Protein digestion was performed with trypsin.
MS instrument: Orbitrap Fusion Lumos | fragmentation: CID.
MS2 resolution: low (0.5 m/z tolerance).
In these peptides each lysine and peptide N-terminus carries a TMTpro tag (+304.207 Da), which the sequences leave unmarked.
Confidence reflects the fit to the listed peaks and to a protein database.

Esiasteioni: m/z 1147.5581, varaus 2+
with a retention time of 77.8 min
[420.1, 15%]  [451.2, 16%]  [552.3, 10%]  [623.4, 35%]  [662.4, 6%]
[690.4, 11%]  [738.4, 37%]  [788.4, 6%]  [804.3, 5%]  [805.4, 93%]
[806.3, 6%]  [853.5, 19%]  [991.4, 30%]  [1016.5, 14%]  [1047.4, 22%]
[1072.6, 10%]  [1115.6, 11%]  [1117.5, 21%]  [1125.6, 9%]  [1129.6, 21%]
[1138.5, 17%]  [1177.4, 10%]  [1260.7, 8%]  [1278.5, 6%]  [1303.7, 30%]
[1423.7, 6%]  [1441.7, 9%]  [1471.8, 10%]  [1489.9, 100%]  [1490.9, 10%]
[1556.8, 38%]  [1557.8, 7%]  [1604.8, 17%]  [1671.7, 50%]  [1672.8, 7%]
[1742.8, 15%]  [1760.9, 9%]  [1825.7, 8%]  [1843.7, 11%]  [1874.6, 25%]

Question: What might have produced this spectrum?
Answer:
1. DNGVDGEWTYDDATK, probability 0.99

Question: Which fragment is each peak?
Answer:
mz,ion
420.1,b1
451.2,y1
552.3,y2
623.4,y3
662.4,a4
690.4,b4
738.4,y4
788.4,b5-NH3
805.4,b5
806.3,b5 isotope
853.5,y5
991.4,b7
1016.5,y6
1117.5,y7
1138.5,parent-H2O++
1177.4,b8
1260.7,b9-H2O
1278.5,b9
1303.7,y8
1423.7,b10-H2O
1441.7,b10
1471.8,y10-H2O
1489.9,y10
1490.9,y10 isotope
1556.8,b11
1557.8,b11 isotope
1604.8,y11
1671.7,b12
1672.8,b12 isotope
1742.8,b13
1760.9,y13
1825.7,b14-H2O
1843.7,b14
1874.6,y14

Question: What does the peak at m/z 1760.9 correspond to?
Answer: m/z 1760.9, ion y13, the last 13 residues (GVDGEWTYDDATK), charge 1+.